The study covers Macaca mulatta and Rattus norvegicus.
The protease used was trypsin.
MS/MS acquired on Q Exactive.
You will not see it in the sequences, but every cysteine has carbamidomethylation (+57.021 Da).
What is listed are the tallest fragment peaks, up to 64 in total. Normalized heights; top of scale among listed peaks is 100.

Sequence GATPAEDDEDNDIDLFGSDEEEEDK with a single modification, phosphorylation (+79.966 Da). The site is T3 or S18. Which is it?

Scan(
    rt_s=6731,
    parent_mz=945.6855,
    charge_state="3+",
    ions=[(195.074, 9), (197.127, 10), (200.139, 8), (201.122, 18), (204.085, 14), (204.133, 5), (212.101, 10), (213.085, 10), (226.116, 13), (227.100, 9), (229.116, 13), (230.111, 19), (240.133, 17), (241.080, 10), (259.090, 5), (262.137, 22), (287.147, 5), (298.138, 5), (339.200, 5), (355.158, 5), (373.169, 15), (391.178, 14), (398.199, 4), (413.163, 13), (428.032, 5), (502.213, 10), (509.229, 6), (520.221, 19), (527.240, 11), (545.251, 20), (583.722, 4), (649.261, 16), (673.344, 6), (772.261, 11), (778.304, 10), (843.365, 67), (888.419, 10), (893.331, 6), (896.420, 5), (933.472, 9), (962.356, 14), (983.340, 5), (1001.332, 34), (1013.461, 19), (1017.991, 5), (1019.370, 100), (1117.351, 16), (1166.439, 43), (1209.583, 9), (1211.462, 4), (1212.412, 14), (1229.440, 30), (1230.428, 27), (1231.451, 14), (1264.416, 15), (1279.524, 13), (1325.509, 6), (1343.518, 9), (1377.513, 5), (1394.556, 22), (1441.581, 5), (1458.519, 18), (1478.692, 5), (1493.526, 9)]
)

What is seen for b3 at 230.111, b12 at 1230.428 and b14 at 1458.519 fits S18 and does not fit T3. The modification is on S18: GATPAEDDEDNDIDLFGS(+79.97)DEEEEDK.

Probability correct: 0.99
Fragment assignments: internal-DI-CO = 201.122 | b3-H2O = 212.101 | internal-DI = 229.116 | b3 = 230.111 | internal-EE-H2O = 241.080 | internal-EE = 259.090 | y2 = 262.137 | internal-PAE = 298.138 | y3-H2O = 373.169 | y3 = 391.178 | b5 = 398.199 | internal-PAED = 413.163 | y4-H2O = 502.213 | b6-H2O = 509.229 | y4 = 520.221 | b6 = 527.240 | y10-H3PO4^2 = 583.722 | y5 = 649.261 | y6 = 778.304 | y7 = 893.331 | y8-H3PO4 = 962.356 | b10-H2O = 983.340 | y9-H3PO4 = 1019.370 | y9 = 1117.351 | y10-H3PO4 = 1166.439 | b12-H2O = 1212.412 | b12 = 1230.428 | y10 = 1264.416 | y11-H3PO4 = 1279.524 | b13-H2O = 1325.509 | b13 = 1343.518 | y11 = 1377.513 | y12-H3PO4 = 1394.556 | b14 = 1458.519